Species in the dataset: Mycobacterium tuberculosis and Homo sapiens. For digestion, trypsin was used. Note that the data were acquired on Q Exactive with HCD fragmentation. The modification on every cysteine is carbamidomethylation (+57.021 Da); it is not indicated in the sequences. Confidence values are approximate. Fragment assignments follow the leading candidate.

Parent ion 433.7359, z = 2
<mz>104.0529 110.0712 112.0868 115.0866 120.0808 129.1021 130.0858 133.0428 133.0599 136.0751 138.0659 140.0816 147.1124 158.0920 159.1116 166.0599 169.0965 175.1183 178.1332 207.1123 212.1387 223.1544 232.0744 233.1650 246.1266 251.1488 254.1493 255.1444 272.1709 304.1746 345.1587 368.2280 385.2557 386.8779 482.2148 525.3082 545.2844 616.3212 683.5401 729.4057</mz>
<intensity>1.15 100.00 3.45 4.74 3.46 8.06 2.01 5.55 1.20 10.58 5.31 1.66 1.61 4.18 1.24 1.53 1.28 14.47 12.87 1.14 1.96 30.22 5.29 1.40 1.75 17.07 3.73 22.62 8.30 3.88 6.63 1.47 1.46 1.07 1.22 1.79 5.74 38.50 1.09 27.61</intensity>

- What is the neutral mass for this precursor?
  865.457 Da, the result of (m/z minus 1.00728) times 2.

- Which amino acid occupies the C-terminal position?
  Arginine, R.

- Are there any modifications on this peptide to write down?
  The answer is no.

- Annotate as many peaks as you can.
  110.0712 is imm. H; 616.3212 is y5; 223.1544 is a2; 729.4057 is y6; 255.1444 is y2-NH3; 251.1488 is b2; 175.1183 is y1; 272.1709 is y2; 345.1587 is int LAC; 545.2844 is y4; 133.0428 is imm. C(cam); 232.0744 is int AC; 158.0920 is y1-NH3; 304.1746 is b3-H2O; 112.0868 is imm. R-NH3; 368.2280 is y3-NH3; 385.2557 is y3; 482.2148 is b4

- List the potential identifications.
  HLACLPR, 99%

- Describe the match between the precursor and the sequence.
  Error -2.3 ppm vs. calculated m/z 433.7369.

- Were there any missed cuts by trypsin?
  Missed sites: 0.